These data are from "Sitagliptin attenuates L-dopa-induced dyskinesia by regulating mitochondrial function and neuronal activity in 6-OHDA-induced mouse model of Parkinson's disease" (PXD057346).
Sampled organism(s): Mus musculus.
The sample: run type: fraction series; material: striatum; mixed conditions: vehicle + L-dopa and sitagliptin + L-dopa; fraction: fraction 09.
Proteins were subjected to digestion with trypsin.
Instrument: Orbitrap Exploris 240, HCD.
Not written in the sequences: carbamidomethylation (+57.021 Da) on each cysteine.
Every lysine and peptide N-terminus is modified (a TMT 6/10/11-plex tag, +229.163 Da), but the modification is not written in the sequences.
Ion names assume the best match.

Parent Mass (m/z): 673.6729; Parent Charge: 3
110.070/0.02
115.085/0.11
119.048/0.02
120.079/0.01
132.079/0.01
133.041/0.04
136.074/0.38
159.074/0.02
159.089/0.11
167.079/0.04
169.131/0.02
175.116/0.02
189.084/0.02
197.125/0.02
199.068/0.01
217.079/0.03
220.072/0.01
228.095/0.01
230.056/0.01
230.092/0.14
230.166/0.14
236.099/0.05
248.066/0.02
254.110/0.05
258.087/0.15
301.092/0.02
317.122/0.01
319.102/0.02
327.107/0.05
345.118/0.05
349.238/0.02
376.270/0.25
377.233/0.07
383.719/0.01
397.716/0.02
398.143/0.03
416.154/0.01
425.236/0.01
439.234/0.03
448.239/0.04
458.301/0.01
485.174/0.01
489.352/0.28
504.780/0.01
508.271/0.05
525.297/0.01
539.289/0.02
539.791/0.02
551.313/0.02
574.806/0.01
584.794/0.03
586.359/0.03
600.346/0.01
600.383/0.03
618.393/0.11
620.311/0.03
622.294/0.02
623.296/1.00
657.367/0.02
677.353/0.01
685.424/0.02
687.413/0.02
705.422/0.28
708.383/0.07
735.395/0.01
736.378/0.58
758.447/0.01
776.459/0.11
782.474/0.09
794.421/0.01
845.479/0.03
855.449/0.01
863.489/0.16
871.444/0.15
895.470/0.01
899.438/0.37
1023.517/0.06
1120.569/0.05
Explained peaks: 376.270 [y1+] | 489.352 [y2+] | 618.393 [y3+] | 705.422 [y4+] | 776.459 [y5+] | 863.489 [y6+] | 1023.517 [y7+] | 1120.569 [y8+] | 377.233 [b1+] | 508.271 [b2+] | 623.296 [b3+] | 736.378 [b4+] | 899.438 [b5+] | 600.383 [y3-H2O+] | 687.413 [y4-H2O+] | 758.447 [y5-H2O+] | 845.479 [y6-H2O+] | 349.238 [a1+] | 708.383 [a4+] | 871.444 [a5+] | 159.074 [internal SA] | 189.084 [internal SE-CO] | 199.068 [internal SE-H2O] | 217.079 [internal SE] | 220.072 [internal CS-CO] | 230.056 [internal CS-H2O] | 230.092 [internal PC-CO] | 248.066 [internal CS] | 258.087 [internal PC] | 301.092 [internal CSA-H2O] | 319.102 [internal CSA] | 327.107 [internal PCS-H2O] | 345.118 [internal PCS] | 416.154 [internal PCSA] | 120.079 [Imm-F] | 133.041 [Imm-C(cam)] | 136.074 [Imm-Y] | 230.166 [whole tag]
Match: FMDLYPCSASELK
Chance of being right: 99%
Competing matches: none in contention
Theoretical neutral mass: 2018.0259 Da; Precursor mass error: -14.3 ppm; Explained intensity: 82%; Bond coverage: 12 of 12; Measured neutral mass: 2017.997 Da; Order taken from the database: none